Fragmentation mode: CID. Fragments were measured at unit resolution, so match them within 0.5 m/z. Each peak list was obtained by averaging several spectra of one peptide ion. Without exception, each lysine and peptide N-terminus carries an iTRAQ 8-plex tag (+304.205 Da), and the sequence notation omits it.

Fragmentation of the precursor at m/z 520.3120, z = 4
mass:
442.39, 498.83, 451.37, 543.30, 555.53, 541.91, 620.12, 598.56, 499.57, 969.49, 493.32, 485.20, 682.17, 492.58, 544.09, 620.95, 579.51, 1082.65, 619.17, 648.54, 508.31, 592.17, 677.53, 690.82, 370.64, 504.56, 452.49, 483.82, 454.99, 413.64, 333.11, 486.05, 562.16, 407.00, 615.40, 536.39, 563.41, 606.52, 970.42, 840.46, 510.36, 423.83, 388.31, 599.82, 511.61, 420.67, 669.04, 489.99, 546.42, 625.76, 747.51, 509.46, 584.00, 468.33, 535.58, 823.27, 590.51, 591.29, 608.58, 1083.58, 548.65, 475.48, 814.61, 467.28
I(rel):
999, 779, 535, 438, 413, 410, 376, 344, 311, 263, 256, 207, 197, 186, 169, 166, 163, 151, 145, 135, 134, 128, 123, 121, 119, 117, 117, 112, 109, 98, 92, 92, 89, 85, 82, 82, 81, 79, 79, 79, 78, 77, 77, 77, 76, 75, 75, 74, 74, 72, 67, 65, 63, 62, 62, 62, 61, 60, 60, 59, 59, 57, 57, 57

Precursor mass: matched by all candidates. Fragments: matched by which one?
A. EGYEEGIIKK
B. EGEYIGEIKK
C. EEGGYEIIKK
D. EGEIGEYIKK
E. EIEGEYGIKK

Final answer: C, EEGGYEIIKK. b and y ions matched to peaks: 14 for A, 12 for B, 17 for C, 9 for D and 11 for E.

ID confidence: very high, 99%
Peak assignments: 420.67 (b5²⁺); 442.39 (y2²⁺); 451.37 (y1); 452.49 (y1 M+1); 485.20 (b6²⁺); 498.83 (y3²⁺); 541.91 (b7²⁺); 555.53 (y4²⁺); 563.41 (b2); 598.56 (b8²⁺); 620.12 (y5²⁺); 677.53 (b4); 823.27 (y9²⁺); 840.46 (b5); 969.49 (b6); 970.42 (b6 M+1); 1082.65 (b7); 1083.58 (b7 M+1)